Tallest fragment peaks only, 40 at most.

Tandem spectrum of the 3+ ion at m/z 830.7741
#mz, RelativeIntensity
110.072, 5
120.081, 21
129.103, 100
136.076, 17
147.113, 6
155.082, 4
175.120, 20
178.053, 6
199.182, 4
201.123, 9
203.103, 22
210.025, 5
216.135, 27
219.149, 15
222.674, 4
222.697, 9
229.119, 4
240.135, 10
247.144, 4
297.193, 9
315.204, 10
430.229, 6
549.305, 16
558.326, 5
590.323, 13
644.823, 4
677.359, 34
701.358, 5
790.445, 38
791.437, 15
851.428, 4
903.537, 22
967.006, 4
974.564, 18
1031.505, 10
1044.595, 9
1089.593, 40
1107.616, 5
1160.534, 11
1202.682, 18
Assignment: SKVDKGSAEEEKIDALLSSSQIR
Reliability: secure, 99%
Modified residues: none; Chemical formula: C104H180N30O40; Precursor error: +1.3 ppm; Share of listed intensity explained: 52%; Source protein: Spermatogenesis-defective protein 39 homolog (VIPAS39, Q9H9C1); Order not fixed by the main ion series: S1-K2, G6-E10, S19-I22
Peak identities: y10 = 1089.59; y7 = 790.45; y6 = 677.36; b2 = 216.14; y8 = 903.54; y1 = 175.12; y9 = 974.56; y11 = 1202.68; y5 = 590.32; b11 = 1160.53; b10 = 1031.51; b3 = 315.20; b3-H2O = 297.19; int LS = 201.12; b4 = 430.23; b5 = 558.33; b13++ = 701.36; b12++ = 644.82; int ID = 229.12; y18++ = 967.01

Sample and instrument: Source species: Homo sapiens. Proteins were subjected to digestion with trypsin. Fragmentation by HCD.